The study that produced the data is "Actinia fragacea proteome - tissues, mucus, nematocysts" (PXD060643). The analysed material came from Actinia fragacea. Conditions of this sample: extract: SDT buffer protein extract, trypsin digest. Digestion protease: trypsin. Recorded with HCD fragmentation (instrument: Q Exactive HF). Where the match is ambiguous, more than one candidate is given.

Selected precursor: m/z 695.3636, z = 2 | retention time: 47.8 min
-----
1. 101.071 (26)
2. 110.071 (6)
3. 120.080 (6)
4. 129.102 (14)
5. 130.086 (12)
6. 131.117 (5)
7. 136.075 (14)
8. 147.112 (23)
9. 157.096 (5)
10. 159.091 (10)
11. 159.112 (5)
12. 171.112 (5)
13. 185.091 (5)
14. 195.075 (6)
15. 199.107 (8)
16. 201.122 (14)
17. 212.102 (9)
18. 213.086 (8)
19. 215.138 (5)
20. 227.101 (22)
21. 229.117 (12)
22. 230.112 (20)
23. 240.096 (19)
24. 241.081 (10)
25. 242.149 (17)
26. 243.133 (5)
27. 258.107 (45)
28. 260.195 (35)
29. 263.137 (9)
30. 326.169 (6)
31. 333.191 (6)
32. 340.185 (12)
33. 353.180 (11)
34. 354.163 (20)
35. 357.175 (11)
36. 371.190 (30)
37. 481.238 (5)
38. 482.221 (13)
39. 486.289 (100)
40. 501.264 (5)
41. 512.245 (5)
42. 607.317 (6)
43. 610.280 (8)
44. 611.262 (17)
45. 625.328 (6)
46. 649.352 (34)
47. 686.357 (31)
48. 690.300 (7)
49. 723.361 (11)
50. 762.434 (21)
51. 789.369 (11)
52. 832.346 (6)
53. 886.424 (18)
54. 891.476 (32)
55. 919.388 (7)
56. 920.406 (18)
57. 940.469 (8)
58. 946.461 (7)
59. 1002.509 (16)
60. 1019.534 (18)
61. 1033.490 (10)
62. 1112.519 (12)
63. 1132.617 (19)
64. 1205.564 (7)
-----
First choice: QELQELYPEIK
Reliability: firm, 99%
Modified residues: none
Formula: C63H100N14O21
Theoretical neutral mass: 1388.7187 Da
Precursor error: -4.4 ppm
Intensity explained: 76%
From protein: Histone-binding protein N1/N2-like isoform X1 (LOC116293519, A0A6P8HW04)
Position in protein: 426-436
Neutral mass: 1388.713 Da
Order taken from the database: Q1-E2, P8-E9
Peak assignments:
- y4+, 486.29
- b2+, 258.11
- y2+, 260.20
- y5+, 649.35
- y7+, 891.48
- parent-H2O++, 686.36
- b3+, 371.19
- a1+, 101.07
- y1+, 147.11
- int(PE), 227.10
- y6+, 762.43
- b3-NH3+, 354.16
- a2+, 230.11
- y9+, 1132.62
- b2-H2O+, 240.10
- y8+, 1019.53
- b7-H2O+, 886.42
- int(LQ), 242.15
- b5-NH3+, 611.26
- y8-NH3+, 1002.51
- Imm-Y, 136.08
- y1-H2O+, 129.10
- b4-NH3+, 482.22
- b9-H2O+, 1112.52
- int(PEI), 340.19
- y1-NH3+, 130.09
- b6-H2O+, 723.36
- b3-H2O+, 353.18
- b2-NH3+, 241.08
- b5-H2O+, 610.28
- int(PE-CO), 199.11
- b4-H2O+, 481.24
- int(EL), 243.13
- int(EL-CO), 215.14
- y8-H2O++, 501.26